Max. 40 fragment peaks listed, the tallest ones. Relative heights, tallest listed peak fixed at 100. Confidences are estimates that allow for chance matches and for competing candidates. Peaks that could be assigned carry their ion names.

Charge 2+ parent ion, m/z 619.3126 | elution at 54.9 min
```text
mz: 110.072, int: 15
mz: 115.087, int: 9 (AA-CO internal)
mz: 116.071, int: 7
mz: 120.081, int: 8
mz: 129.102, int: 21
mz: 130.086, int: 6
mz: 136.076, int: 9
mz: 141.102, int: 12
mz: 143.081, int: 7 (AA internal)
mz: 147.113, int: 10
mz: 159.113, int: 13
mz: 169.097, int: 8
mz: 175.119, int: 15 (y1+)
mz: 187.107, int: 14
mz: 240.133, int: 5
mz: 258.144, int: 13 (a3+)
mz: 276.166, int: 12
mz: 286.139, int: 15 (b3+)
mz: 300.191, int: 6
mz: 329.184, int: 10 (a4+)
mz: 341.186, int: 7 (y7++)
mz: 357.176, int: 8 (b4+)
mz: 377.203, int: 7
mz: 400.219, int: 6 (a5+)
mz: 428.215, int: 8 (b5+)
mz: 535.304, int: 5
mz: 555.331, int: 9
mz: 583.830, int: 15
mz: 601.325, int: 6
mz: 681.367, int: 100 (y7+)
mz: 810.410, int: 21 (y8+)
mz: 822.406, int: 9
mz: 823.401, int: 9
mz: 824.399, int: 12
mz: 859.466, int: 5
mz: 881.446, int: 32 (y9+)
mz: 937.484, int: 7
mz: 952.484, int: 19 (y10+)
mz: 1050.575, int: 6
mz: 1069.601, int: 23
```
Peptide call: N[+0.9840]GLAAEPGPTGPR [fairly high, 90%]
Modified residues: deamidation on N1
Monoisotopic mass: 1236.6099 Da
Intensity explained: 51%
Measured neutral mass: 1236.611 Da

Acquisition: The sample comes from Mus musculus. Recorded for this sample: genotype: wild type; material: intestine; extract: integral membrane fraction (carbonate-extracted); time: adult. Protein digestion was performed with trypsin.